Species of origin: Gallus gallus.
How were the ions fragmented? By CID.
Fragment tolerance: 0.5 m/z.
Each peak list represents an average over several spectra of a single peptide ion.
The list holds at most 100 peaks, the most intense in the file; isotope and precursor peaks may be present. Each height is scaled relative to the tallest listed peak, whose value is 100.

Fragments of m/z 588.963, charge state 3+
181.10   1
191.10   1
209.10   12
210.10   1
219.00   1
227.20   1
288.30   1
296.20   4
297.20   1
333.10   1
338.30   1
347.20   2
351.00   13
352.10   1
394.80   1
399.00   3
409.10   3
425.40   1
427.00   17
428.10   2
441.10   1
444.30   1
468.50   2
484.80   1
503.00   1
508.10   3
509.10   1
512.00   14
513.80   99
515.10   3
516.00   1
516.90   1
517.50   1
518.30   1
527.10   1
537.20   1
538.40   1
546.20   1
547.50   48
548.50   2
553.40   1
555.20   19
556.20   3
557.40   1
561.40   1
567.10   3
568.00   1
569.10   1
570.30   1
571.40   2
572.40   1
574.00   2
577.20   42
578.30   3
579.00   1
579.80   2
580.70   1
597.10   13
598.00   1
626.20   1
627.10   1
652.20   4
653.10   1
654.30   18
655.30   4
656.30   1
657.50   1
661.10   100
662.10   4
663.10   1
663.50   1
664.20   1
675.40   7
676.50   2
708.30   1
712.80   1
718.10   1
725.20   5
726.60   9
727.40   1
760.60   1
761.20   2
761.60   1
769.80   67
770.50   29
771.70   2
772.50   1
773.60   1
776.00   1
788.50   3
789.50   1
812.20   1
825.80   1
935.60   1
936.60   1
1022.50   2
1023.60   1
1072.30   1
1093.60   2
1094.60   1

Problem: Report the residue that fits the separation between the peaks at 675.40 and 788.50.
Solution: The residue matching the gap of 113.10 is leucine or isoleucine (L/I), residue mass 113.08.

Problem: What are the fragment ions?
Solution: 675.40 = y5, 788.50 = y6, 468.50 = y7^2+, 1022.50 = y8, 512.00 = y8^2+, 1093.60 = y9, 547.50 = y9^2+, 597.10 = y10^2+, 661.10 = y11^2+, 726.60 = y12^2+, 769.80 = y13^2+, 513.80 = y13^3+, 209.10 = b2-H2O, 296.20 = b3-H2O, 427.00 = b4-H2O, 555.20 = b5-H2O, 654.30 = b6-H2O, 428.10 = b4-H2O isotope, 676.50 = y5 isotope, 789.50 = y6 isotope, 1023.60 = y8 isotope, 1094.60 = y9 isotope

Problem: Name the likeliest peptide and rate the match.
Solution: EPSMQVASFIYSHLR (0.99)

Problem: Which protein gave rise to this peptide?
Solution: Vitellogenin-1 (VTG1, P87498), residues 578 to 592.